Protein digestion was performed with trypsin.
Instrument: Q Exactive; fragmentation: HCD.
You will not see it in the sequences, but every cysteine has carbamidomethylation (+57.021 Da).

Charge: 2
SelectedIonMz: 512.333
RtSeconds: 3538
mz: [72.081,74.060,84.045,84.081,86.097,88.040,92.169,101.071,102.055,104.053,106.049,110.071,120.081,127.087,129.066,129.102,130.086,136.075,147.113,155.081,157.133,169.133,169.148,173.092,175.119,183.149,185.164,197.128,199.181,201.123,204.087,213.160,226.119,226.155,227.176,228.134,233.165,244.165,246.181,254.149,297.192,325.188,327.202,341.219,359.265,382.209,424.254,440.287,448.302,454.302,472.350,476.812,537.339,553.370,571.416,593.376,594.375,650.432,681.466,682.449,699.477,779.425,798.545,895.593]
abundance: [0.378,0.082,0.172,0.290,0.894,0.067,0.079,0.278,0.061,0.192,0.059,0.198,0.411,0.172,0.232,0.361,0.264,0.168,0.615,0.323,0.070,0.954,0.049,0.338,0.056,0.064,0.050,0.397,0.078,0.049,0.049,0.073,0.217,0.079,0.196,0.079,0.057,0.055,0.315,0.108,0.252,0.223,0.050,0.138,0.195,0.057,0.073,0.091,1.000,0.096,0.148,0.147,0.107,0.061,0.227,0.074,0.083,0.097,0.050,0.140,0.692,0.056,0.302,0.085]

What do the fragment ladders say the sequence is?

With a charge of 2+, the precursor at m/z 512.333 amounts to 1022.651 Da as a neutral molecule.

y series, read from the C-terminus, starting from water plus a proton (19.018):
y1 147.113: +128.095 = K
y2 246.181: +99.068 = V
y3 359.265: +113.084 = L/I
y4 472.350: +113.085 = L/I
y5 571.416: +99.066 = V
y6 699.477: +128.061 = Q
y7 798.545: +99.068 = V
y8 895.593: +97.048 = P
Interval from the last y ion to the full peptide (MH+): 128.07 = a mass that would fit Q, or A + G

b series, N-terminal end first, starting from the mass of a proton (1.007):
b ion 129.066: +128.059 = a mass that would fit Q, or A + G
b ion 226.119: +97.053 = P
b ion 325.188: +99.069 = V

Result: <gap 128.059>PVQVLLVK, incomplete where a mass is shown. L is written for L/I.

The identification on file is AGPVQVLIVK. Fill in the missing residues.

Gap 128.059 -> AG (128.059)
Calculated mass 1022.649 Da; observed 1022.651 Da.

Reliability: confident
Fragment matches: 448.302 -> y8(2+); 169.133 -> PV-CO internal; 86.097 -> imm. L/I; 699.477 -> y6; 147.113 -> y1; 197.128 -> PV internal; 72.081 -> imm. V; 129.102 -> y1-H2O; 155.081 -> GP internal; 246.181 -> y2; 798.545 -> y7; 84.081 -> imm. K-NH3; 101.071 -> a2; 130.086 -> y1-NH3; 297.192 -> a4; 129.066 -> b2; 571.416 -> y5; 325.188 -> b4; 226.119 -> b3; 227.176 -> LI internal; 359.265 -> y3; 84.045 -> imm. Q-NH3; 127.087 -> GP-CO internal; 472.350 -> y4; 476.812 -> y9(2+); 682.449 -> y6-NH3; 341.219 -> QVL internal; 254.149 -> GPV internal; 537.339 -> PVQVL internal; 454.302 -> QVLI internal; 440.287 -> VQVL internal; 895.593 -> y8; 228.134 -> VQ internal; 199.181 -> LI-CO internal; 424.254 -> PVQV internal; 213.160 -> VL internal; 382.209 -> GPVQ internal; 185.164 -> VL-CO internal; 327.202 -> VQV internal